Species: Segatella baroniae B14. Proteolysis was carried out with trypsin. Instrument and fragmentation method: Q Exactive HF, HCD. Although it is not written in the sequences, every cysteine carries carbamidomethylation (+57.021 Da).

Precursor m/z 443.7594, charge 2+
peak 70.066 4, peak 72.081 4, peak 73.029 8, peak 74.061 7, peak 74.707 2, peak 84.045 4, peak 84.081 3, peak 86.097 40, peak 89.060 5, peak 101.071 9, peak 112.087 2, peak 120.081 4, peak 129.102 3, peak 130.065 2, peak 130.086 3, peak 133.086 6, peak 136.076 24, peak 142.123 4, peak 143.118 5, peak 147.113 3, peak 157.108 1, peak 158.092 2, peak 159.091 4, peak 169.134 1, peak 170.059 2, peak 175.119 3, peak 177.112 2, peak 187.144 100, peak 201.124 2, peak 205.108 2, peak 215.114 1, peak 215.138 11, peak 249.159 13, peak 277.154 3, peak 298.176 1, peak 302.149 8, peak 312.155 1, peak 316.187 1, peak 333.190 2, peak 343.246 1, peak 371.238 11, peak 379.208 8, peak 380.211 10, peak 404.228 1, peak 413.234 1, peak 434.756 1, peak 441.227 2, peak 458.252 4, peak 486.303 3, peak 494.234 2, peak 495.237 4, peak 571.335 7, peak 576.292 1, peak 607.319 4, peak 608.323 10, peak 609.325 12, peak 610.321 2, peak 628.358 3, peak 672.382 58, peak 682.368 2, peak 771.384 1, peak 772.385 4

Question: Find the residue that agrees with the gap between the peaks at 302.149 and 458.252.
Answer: Between the peaks lies a gap of 156.103, matching arginine (R), for which the residue mass is 156.101.

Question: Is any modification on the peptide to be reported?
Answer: No modifications to list.

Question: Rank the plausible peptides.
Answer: TITIRPW
Conf.: high, 85%

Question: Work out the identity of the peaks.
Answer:
| m/z | ion |
|---|---|
| 302.149 | y2 |
| 458.252 | y3 |
| 571.335 | y4 |
| 672.382 | y5 |
| 215.138 | b2 |
| 316.187 | b3 |
| 441.227 | y3-NH3 |
| 298.176 | b3-H2O |
| 74.061 | a1 |
| 187.144 | a2 |
| 434.756 | parent-H2O²⁺ |
| 371.238 | internal-TIR |
| 70.066 | P immonium |
| 86.097 | L/I immonium |
| 112.087 | R-NH3 immonium |
| 159.091 | W immonium |

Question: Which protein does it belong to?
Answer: Ribosome-recycling factor (frr, D8DZX2), residues 66 to 72.

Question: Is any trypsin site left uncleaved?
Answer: The peptide contains none.